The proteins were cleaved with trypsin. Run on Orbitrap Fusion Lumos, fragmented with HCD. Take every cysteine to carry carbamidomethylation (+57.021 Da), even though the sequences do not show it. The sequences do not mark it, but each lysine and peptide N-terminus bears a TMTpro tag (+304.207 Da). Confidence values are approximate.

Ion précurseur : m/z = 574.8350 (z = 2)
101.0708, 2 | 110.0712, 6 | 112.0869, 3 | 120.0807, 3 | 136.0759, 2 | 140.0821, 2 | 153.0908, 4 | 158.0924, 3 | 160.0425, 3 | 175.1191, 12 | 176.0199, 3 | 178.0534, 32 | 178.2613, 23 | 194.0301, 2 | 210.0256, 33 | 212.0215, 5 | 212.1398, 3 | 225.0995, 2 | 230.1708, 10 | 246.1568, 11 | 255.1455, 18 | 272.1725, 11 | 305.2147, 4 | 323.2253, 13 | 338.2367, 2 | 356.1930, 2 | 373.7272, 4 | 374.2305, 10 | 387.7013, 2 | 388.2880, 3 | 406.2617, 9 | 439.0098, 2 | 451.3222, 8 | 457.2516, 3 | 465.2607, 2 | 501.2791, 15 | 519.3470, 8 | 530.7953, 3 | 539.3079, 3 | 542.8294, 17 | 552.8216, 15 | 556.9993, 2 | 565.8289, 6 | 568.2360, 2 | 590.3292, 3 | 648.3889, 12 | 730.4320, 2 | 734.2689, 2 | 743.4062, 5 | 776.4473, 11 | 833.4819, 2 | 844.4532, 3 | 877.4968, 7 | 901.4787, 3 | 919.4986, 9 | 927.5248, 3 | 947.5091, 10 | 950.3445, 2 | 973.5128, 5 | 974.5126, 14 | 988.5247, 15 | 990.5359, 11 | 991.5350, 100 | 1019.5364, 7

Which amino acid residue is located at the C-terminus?
R, that is, arginine.

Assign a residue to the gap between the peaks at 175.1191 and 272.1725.
gap=97.0534; residue=proline (P); residue mass=97.0528

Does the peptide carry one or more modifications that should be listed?
The answer is no.

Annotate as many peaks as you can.
175.1191 y1 | 272.1725 y2 | 501.2791 y4 | 743.4062 y6 | 406.2617 b1 | 519.3470 b2 | 648.3889 b3 | 776.4473 b4 | 877.4968 b5 | 158.0924 y1-NH3 | 255.1455 y2-NH3 | 356.1930 y3-NH3 | 565.8289 precursor-H2O 2+ | 101.0708 imm Q | 112.0869 imm R-NH3 | 305.2147 tag ion

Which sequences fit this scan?
TLEQTPR
P(correct): 99%
Lower-ranked matches: none

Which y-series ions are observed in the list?
y1, y2, y4 and y6.

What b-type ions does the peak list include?
b1, b2, b3, b4 and b5.